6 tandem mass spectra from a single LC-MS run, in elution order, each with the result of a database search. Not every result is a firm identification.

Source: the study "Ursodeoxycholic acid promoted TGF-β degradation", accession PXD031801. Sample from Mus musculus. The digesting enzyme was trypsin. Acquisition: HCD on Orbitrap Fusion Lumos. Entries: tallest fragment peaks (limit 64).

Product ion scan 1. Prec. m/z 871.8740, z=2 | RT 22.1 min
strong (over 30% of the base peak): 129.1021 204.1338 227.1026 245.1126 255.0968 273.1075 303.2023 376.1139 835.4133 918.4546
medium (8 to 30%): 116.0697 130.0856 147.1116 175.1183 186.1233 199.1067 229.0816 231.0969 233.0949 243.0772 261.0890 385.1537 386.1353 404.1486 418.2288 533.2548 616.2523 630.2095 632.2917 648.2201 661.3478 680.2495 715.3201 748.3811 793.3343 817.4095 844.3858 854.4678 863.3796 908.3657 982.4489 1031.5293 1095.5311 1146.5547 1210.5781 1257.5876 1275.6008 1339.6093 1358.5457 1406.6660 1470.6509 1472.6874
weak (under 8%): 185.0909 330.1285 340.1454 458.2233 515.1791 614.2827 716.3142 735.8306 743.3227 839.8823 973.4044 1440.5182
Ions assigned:
147.1116 → y1 +K
204.1338 → y2 +G
303.2023 → y3 +V
418.2288 → y4 +D
533.2548 → y5 +D
661.3478 → y6 +K
748.3811 → y7 +S
835.4133 → y8 +S
982.4489 → y9 +M(ox)
1095.5311 → y10 +L
1339.6093 → y12 +ED
1470.6509 → y13 +M
735.8306 → y13^2
273.1075 → b2 +(ac)-TE
404.1486 → b3 +M
648.2201 → b5 +ED
129.1021 → y1-H2O
130.0856 → y1-NH3
186.1233 → y2-H2O
817.4095 → y8-H2O
918.4546 → y9-CH4SO
1031.5293 → y10-CH4SO
1146.5547 → y11-CH4SO
1275.6008 → y12-CH4SO
255.0968 → b2-H2O
386.1353 → b3-H2O
515.1791 → b4-H2O
630.2095 → b5-H2O
116.0697 → a1
245.1126 → a2
233.0949 → int(EM-CO)
243.0772 → int(EM-H2O)
261.0890 → int(EM)
330.1285 → int(DDV)
376.1139 → int(MED)
458.2233 → int(KDDV)
Sequence: (ac)-TEMEDLM(ox)SSKDDVGK
How sure: leaning

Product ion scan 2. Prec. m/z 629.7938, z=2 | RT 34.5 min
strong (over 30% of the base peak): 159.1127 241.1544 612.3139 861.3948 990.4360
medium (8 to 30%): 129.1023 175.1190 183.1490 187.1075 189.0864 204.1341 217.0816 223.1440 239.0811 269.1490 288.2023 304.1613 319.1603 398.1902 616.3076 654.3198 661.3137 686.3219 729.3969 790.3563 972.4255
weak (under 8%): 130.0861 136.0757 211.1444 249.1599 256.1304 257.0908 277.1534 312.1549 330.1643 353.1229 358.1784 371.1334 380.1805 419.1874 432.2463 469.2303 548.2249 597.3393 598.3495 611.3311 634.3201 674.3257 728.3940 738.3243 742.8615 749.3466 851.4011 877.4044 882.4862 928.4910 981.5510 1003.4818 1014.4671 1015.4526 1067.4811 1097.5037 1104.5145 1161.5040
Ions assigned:
175.1190 → y1 +R
304.1613 → y2 +E
419.1874 → y3 +D
548.2249 → y4 +E
661.3137 → y5 +L
790.3563 → y6 +E
861.3948 → y7 +A
990.4360 → y8 +E
269.1490 → b2 +(+26)-EL
398.1902 → b3 +E
469.2303 → b4 +A
972.4255 → y8-H2O
380.1805 → b3-H2O
241.1544 → a2
Sequence: (+26)-ELEAELEDER
How sure: fairly confident

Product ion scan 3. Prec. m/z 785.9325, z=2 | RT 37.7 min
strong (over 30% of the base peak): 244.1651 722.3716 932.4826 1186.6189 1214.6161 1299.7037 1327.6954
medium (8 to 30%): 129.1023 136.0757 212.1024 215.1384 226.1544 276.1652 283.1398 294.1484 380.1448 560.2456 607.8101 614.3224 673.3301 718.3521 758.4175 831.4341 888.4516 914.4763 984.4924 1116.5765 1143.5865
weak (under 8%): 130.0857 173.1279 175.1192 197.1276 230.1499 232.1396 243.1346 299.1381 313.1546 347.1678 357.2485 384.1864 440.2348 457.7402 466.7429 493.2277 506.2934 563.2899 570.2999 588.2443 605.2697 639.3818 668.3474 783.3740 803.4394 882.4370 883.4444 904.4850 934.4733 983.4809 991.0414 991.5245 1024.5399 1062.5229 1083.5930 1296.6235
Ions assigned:
244.1651 → y2 +PK
357.2485 → y3 +I
639.3818 → y6 +PNA
605.2697 → b4
718.3521 → b5 +I
831.4341 → b6 +L
932.4826 → b7 +T
466.7429 → b7^2
1143.5865 → b9 +PN
1214.6161 → b10 +A
607.8101 → b10^2
1327.6954 → b11 +I
129.1023 → y1-H2O
130.0857 → y1-NH3
226.1544 → y2-H2O
588.2443 → b4-NH3
914.4763 → b7-H2O
457.7402 → b7-H2O^2
563.2899 → b9-H2O^2
803.4394 → a6
904.4850 → a7
1186.6189 → a10
1299.7037 → a11
197.1276 → int(LT-H2O)
212.1024 → int(PN)
215.1384 → int(LT)
243.1346 → int(EI)
283.1398 → int(PNA)
384.1864 → int(TPNA)
136.0757 → Imm-Y
Sequence: (fo)-QRYEILTPNAIPK
How sure: fairly confident

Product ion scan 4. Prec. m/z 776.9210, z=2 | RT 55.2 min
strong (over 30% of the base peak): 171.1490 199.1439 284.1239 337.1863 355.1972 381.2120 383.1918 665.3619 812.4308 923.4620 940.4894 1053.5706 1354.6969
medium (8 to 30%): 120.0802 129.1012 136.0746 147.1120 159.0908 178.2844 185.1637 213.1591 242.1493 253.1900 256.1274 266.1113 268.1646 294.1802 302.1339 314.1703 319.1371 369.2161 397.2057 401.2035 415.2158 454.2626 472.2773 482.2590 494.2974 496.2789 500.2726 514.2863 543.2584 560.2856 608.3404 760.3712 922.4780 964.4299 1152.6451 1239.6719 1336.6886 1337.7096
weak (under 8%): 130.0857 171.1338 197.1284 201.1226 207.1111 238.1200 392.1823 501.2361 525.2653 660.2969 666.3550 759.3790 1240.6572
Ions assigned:
147.1120 → y1 +K
294.1802 → y2 +F
381.2120 → y3 +S
494.2974 → y4 +I
608.3404 → y5 +N
665.3619 → y6 +G
812.4308 → y7 +F
940.4894 → y8 +Q
1053.5706 → y9 +L
1152.6451 → y10 +V
1239.6719 → y11 +S
1354.6969 → y12 +S(fo)
199.1439 → b2 +VV
314.1703 → b3 +S(fo)
401.2035 → b4 +S
500.2726 → b5 +V
129.1012 → y1-H2O
130.0857 → y1-NH3
922.4780 → y8-H2O
923.4620 → y8-NH3
1336.6886 → y12-H2O
383.1918 → b4-H2O
482.2590 → b5-H2O
171.1490 → a2
472.2773 → a5
185.1637 → int(VL-CO)
201.1226 → int(IS)
213.1591 → int(VL)
242.1493 → int(LQ)
284.1239 → int(VS(fo)S-H2O)
302.1339 → int(VS(fo)S)
319.1371 → int(FGN)
415.2158 → int(S(fo)SVL)
120.0802 → Imm-F
Sequence: VVS(fo)SVLQFGNISFK
How sure: fairly confident
Alternatives: VVSS(fo)VLQFGNISFK (doubtful)

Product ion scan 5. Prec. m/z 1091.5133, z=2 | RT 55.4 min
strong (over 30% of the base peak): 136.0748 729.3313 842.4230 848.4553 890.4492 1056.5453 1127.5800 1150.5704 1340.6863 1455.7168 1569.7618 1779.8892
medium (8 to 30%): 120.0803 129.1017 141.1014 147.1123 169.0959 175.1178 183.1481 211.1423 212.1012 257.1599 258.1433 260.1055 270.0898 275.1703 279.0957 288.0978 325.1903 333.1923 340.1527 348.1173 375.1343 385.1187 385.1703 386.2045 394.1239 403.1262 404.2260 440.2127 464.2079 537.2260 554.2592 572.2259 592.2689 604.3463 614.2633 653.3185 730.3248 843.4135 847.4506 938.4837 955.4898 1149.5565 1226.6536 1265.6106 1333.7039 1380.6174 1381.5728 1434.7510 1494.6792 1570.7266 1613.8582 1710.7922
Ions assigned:
175.1178 → y1 +R
464.2079 → y4 +SSD
592.2689 → y5 +Q
729.3313 → y6 +H
842.4230 → y7 +L
955.4898 → y8 +L
1056.5453 → y9 +T
1127.5800 → y10 +A
1226.6536 → y11 +V
1340.6863 → y12 +N
1455.7168 → y13 +D
1569.7618 → y14 +N
1779.8892 → y16 +PL
890.4492 → y16^2
288.0978 → b2 +(+26)-NM(ox)
403.1262 → b3 +D
938.4837 → y8-NH3
270.0898 → b2-H2O
385.1187 → b3-H2O
260.1055 → a2
375.1343 → a3
183.1481 → int(PL-CO)
211.1423 → int(PL)
386.2045 → int(NVAT)
440.2127 → int(DPLN)
554.2592 → int(PLNDN)
Sequence: (+26)-NM(ox)DPLNDNVATLLHQSSDR
How sure: fairly confident

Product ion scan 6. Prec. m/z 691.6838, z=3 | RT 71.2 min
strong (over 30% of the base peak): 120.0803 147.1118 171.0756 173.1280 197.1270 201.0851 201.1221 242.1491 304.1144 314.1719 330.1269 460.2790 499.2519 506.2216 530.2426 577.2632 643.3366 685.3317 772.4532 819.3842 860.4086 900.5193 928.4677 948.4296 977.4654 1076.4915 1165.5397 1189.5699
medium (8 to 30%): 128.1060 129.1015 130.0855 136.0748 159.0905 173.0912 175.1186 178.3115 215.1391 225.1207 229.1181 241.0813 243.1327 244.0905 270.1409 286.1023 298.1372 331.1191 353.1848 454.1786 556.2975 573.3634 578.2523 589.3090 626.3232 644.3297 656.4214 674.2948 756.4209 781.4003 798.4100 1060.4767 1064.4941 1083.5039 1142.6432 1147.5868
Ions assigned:
175.1186 → y1 +R
506.2216 → y4 +S(fo)SE
577.2632 → y5 +A
819.3842 → y7 +EL
948.4296 → y8 +E
1076.4915 → y9 +Q
1189.5699 → y10 +L
201.1221 → b2 +SL
530.2426 → b5 +EAE
643.3366 → b6 +I
756.4209 → b7 +L
928.4677 → y16-NH3^2
173.1280 → a2
314.1719 → int(LEA)
499.2519 → int(QLQE)
Sequence: SLEAEILQLQEELAS(fo)SER
How sure: tentative
Alternatives: SLEAEILQLQEELASS(fo)ER (tentative)